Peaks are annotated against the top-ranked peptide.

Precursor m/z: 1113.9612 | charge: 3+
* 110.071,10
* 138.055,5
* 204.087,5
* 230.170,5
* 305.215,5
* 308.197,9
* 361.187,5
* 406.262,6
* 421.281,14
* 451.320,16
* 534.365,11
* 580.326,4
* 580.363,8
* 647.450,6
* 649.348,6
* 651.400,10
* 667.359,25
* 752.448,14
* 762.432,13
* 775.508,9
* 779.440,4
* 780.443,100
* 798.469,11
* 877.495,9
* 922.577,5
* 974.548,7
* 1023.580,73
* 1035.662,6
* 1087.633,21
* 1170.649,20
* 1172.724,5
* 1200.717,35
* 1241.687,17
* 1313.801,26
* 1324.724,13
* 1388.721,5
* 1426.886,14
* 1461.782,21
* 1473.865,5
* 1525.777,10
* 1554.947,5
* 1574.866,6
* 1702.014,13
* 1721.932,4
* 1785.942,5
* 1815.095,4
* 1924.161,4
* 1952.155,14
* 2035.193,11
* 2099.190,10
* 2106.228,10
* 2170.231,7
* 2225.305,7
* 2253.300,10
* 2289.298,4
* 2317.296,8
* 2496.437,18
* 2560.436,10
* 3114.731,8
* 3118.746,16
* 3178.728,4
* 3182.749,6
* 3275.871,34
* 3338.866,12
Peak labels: 780.443 b5, 1023.580 y6, 1200.717 b9, 1313.801 b10, 667.359 b4, 1087.633 b8, 1461.782 y10-CH4SO, 1170.649 y7, 2496.437 y19-CH4SO, 1241.687 y8, 451.320 y1, 1952.155 b15, 421.281 int IPPI, 752.448 a5, 1426.886 b11, 762.432 b5-H2O, 1324.724 y9-CH4SO, 1702.014 b13, 798.469 y4, 534.365 int PPIIL, 2035.193 b16-CH4SO, 1525.777 y10, 651.400 y3, 2106.228 b17-CH4SO, 2253.300 b18-CH4SO, 2560.436 y19, 110.071 immonium H, 2099.190 b16, 308.197 int IPP, 877.495 b6, 580.363 y2, 2317.296 b18, 2170.231 b17, 974.548 b7, 647.450 int PPIILL, 649.348 b4-H2O, 1574.866 y11-CH4SO, 406.262 b1, 1172.724 a9, 1388.721 y9, 1785.942 y12, 1554.947 b12, 305.215 intact tag, 1924.161 a15, 1815.095 b14, 1721.932 y12-CH4SO, 580.326 b3, 2289.298 a18
Call: [TMTpro]-TSSSIPPIILLQFLHM[Oxidation]AFPQFAEK[TMTpro], 99%
Modified residues: a TMTpro tag on the N-terminus, oxidation on M16 and a TMTpro tag on K24
Chemical formula: C145[13C]14H249N31[15N]4O40S
Monoisotopic mass: 3338.8598 Da
Matched intensity: 84%
Observed mass: 3338.862 Da

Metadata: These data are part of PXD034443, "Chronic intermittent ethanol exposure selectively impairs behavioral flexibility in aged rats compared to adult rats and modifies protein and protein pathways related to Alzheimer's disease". The biological source of the sample is Rattus norvegicus. Conditions of this sample: material: hippocampus; time: aged (70 weeks old at start); tmt mix: ethanol gavage and water gavage rats; fraction: 8. The protease here was trypsin. Run on Q Exactive HF.